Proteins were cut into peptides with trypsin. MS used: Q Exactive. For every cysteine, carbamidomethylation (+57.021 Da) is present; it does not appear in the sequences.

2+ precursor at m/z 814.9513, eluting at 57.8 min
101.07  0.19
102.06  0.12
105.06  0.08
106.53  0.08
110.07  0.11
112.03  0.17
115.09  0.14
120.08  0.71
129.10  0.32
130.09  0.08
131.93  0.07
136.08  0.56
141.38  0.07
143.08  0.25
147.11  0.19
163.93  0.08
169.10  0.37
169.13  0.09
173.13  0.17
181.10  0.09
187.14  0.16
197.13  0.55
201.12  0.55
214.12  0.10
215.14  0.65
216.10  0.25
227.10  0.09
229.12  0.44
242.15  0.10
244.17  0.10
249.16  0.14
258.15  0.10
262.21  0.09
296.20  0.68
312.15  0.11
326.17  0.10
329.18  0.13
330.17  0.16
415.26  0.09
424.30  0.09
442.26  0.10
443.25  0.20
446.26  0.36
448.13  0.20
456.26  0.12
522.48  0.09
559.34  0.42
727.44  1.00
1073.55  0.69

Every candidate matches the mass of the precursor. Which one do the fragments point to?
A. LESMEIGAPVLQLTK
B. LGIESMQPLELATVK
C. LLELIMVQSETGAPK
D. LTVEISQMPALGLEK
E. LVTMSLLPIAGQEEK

D. For the b and y ions, the match counts are 2 for A, 1 for B, 2 for C, 7 for D and 1 for E.

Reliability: high, 99%
Identified fragments: 147.11 = y1; 446.26 = y4; 559.34 = y5; 727.44 = y7; 1073.55 = y10; 215.14 = b2; 443.25 = b4; 129.10 = y1-H2O; 130.09 = y1-NH3; 258.15 = y2-H2O; 197.13 = b2-H2O; 296.20 = b3-H2O; 187.14 = a2; 169.10 = internal PA; 173.13 = internal TV-CO; 201.12 = internal TV; 216.10 = internal SQ; 229.12 = internal VE; 242.15 = internal ALG; 329.18 = internal ISQ; 330.17 = internal TVE; 101.07 = immonium Q; 102.06 = immonium E